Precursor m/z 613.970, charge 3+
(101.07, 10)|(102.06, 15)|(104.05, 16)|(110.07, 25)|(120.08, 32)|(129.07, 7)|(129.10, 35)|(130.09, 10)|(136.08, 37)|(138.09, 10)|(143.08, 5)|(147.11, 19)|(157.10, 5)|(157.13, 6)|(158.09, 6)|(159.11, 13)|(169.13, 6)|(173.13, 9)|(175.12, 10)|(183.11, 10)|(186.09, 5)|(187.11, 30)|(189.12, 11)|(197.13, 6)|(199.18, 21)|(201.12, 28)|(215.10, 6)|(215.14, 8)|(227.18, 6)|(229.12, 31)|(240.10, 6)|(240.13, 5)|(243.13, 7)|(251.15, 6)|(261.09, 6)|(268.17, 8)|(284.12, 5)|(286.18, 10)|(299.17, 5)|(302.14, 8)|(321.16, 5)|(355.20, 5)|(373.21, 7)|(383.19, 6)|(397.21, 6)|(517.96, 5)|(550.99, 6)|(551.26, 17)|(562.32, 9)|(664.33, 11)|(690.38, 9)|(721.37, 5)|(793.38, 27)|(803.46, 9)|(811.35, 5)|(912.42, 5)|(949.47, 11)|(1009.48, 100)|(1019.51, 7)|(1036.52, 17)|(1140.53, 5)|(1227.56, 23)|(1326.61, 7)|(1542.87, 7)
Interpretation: IDVSVVSMPSMDRFEK 90%
Mods: none; Share of listed intensity explained: 45%; Bond coverage: 7 of 15; Protein: Transketolase (tkt, P45694); Residues: 578-593; Precursor neutral mass: 1838.888 Da; Termini: one end was not made by the enzyme
Peak identities: y1 +K = 147.11, y7 = 912.42, y8 +P = 1009.48, y9 +M = 1140.53, y10 +S = 1227.56, y11 +V = 1326.61, b2 +ID = 229.12, y1-H2O = 129.10, y1-NH3 = 130.09, b4-H2O = 397.21, a2 = 201.12, internal VSV-H2O = 268.17, internal DVS-H2O = 284.12, internal VSV = 286.18, internal DVS = 302.14, internal SVVS = 373.21, Imm-E = 102.06, Imm-M = 104.05, Imm-F = 120.08

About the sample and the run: Sample from Bacillus subtilis subsp. subtilis str. 168. The sample: strain: 168. Cleavage enzyme: trypsin. Analysis was carried out on Q Exactive.